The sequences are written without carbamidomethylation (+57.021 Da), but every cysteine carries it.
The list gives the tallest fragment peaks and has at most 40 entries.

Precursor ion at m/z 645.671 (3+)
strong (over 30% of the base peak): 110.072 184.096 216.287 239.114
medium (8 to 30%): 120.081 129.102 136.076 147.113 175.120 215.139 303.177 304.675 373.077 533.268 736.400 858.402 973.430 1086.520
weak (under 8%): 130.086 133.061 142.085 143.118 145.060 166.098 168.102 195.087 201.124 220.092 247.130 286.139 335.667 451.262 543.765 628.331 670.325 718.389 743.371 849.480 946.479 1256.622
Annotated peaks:
H immonium 110.072
b2 239.114
y1 175.120
y2 303.177
y4 533.268
y7 858.402
y8 973.430
b6 736.400
internal TL 215.139
y9 1086.520
y11 1256.622
internal K[+100.0160]G 286.139
b7 849.480
y9²⁺ 543.765
b4 451.262
y5 670.325
b6-H2O 718.389
y5²⁺ 335.667
Peptide call: HTLVK[+100.0160]GIIDSTHTEQR [0.99]
Mods: succinylation on K5
Monoisotopic mass: 1933.9858 Da
Matched intensity: 50%
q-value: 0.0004
Taxon: Mus musculus
Measured neutral mass: 1933.991 Da
Order taken from the database: H1-T2, L3-V4, S10-T11, T13-E14

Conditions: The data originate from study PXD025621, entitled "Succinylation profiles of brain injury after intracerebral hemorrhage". Sample origin: Mus musculus. Experimental condition: strain: C57BL/6; material: brain tissue; treatment: sham (saline injection); time: 3 days after surgery; extract: succinyllysine-enriched peptides. Digestion: trypsin. These are HCD spectra acquired on Q Exactive HF.